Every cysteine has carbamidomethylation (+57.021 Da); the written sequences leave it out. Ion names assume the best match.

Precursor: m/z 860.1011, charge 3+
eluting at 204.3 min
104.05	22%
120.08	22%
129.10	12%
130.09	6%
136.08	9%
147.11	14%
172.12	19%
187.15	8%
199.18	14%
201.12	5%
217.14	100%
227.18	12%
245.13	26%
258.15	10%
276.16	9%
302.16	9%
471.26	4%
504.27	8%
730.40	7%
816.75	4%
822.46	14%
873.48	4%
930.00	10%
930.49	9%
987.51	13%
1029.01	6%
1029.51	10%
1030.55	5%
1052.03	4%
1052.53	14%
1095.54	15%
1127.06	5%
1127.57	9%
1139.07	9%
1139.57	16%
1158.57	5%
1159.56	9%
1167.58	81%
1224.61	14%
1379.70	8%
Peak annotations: 147.11 y1 +K | 276.16 y2 +E | 504.27 y4 +VE | 730.40 y13++ | 822.46 y15++ +AL | 930.00 y17++ +NT | 987.51 y18++ +D | 1052.03 y19++ +E | 1095.54 y20++ +S | 1139.07 y21++ +S | 1167.58 y22++ +G | 245.13 b2 +ML | 302.16 b3 +G | 129.10 y1-H2O | 130.09 y1-NH3 | 258.15 y2-H2O | 1158.57 y22-H2O++ | 1029.01 b20-H2O++ | 1029.51 b20-NH3++ | 217.14 a2 | 201.12 int. LS | 104.05 imm. M | 1139.57 y21++ isotope
Peptide: MLGSSEDNTALSRALSQLAEVEEK, probability 90%
Modifications: none
Calculated mass: 2577.2592 Da
Share of listed intensity explained: 71%
Bond coverage: 11 of 23
Protein match: Sorting nexin-1 (SNX1, Q13596)

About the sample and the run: The sample was prepared from Homo sapiens. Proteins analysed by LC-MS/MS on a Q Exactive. Experimental condition: method: Q Exactive, LC-MS/MS. Fragmentation: HCD.